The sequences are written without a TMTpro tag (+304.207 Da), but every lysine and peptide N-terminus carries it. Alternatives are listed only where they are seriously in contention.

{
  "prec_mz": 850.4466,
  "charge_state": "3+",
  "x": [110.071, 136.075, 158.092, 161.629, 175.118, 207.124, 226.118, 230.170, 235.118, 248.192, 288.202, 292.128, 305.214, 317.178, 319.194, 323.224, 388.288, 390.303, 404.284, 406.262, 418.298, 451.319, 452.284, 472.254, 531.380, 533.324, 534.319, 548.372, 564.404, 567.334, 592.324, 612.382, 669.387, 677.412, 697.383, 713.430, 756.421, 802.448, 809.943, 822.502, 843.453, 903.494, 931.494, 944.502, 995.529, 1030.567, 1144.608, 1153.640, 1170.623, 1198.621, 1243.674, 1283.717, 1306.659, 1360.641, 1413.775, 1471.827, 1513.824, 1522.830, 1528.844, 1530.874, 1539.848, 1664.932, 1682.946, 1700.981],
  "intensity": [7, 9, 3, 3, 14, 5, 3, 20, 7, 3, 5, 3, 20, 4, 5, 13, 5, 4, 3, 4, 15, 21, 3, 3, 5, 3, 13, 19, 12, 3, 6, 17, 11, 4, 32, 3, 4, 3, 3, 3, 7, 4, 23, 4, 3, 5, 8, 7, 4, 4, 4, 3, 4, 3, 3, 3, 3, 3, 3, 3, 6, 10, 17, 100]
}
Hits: {"TAGYPHVNVTNFTSSW[+31.9898]K": 0.90}
Mass error: -1.1 ppm
Bond coverage: 12 of 16
Protein: Spectrin beta chain, erythrocytic (Sptb, P15508)
Organism: Mus musculus
Neutral mass: 2548.318 Da
Peak identities:
| m/z | ion |
|---|---|
| 110.071 | immonium H |
| 136.075 | immonium Y |
| 292.128 | int. AGY |
| 305.214 | intact tag |
| 406.262 | b1+ |
| 451.319 | y1+ |
| 534.319 | b3+ |
| 669.387 | y2+ |
| 697.383 | b4+ |
| 756.421 | y3+ |
| 843.453 | y4+ |
| 903.494 | a6+ |
| 931.494 | b6+ |
| 944.502 | y5+ |
| 1030.567 | b7+ |
| 1144.608 | b8+ |
| 1243.674 | b9+ |
| 1306.659 | y8+ |

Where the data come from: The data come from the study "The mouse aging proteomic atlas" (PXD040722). Biological source: Mus musculus. Sample details: strain: C57BL/6J; genotype: wild type; mixed in run: ages 6, 15, 24 and 30 months. The peptides come from proteins digested with trypsin. Acquisition was done on Orbitrap Fusion Lumos.